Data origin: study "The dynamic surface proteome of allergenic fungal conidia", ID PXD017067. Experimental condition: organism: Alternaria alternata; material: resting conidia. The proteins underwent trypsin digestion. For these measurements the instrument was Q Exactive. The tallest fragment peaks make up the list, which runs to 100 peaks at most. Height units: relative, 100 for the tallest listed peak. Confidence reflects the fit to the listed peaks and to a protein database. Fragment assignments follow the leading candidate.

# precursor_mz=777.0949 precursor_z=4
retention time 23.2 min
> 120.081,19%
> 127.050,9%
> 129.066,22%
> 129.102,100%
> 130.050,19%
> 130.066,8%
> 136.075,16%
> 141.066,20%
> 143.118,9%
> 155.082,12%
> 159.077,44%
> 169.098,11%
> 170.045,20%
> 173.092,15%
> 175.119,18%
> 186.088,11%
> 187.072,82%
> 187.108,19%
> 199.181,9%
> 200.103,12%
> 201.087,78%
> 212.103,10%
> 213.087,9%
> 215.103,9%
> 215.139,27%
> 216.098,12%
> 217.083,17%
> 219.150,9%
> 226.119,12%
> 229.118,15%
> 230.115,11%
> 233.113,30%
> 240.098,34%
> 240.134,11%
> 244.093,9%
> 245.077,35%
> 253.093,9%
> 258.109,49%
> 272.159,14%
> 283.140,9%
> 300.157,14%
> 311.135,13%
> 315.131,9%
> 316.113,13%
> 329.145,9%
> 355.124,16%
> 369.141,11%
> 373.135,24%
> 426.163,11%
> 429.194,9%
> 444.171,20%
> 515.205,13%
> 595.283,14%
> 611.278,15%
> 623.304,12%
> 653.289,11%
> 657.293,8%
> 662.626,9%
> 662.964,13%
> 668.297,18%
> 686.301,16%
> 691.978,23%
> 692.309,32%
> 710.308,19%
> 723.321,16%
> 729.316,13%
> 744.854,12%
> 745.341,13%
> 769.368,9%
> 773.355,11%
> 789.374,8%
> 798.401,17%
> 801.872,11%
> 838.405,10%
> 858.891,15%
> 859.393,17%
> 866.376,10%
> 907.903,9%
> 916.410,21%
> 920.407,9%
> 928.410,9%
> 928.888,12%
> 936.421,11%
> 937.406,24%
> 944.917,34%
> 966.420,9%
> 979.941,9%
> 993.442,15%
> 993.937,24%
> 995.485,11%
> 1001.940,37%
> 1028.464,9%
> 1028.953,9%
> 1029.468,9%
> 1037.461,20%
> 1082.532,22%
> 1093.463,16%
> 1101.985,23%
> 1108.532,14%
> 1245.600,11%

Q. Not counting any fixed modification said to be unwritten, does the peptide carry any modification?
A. No modification to report.

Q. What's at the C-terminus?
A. It is alanine (A).

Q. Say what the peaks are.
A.
159.077	b2 +TG
272.159	b3 +I
595.283	b6 +ADH
710.308	b7 +D
838.405	b8 +K
1108.532	b11 +QAA
1245.600	b12 +H
623.304	b12^2+
744.854	b14^2+ +GW
773.355	b15^2+ +G
801.872	b16^2+ +G
858.891	b17^2+ +N
916.410	b18^2+ +D
611.278	b18^3+
944.917	b19^2+ +G
1001.940	b20^2+ +N
668.297	b20^3+
1037.461	b21^2+ +A
691.978	b21^3+
1101.985	b22^2+ +E
920.407	b27^3+
201.087	y2-H2O
258.109	y3-H2O
329.145	y4-H2O
141.066	b2-H2O
692.309	b7-H2O
907.903	b18-NH3^2+
936.421	b19-NH3^2+
993.442	b20-NH3^2+
1028.464	b21-H2O^2+
1028.953	b21-NH3^2+
1093.463	b22-NH3^2+
300.157	internal IAD
315.131	internal NAE
316.113	internal ADE
355.124	internal DEQ-H2O
373.135	internal DEQ
444.171	internal ADEQ
859.393	b17^2+ isotope
993.937	b20-NH3^2+ isotope

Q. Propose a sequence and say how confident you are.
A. TGIADHDKQAAHGWGGNDGNAELADEQAGEA
How sure: 99%
Not ruled out: none found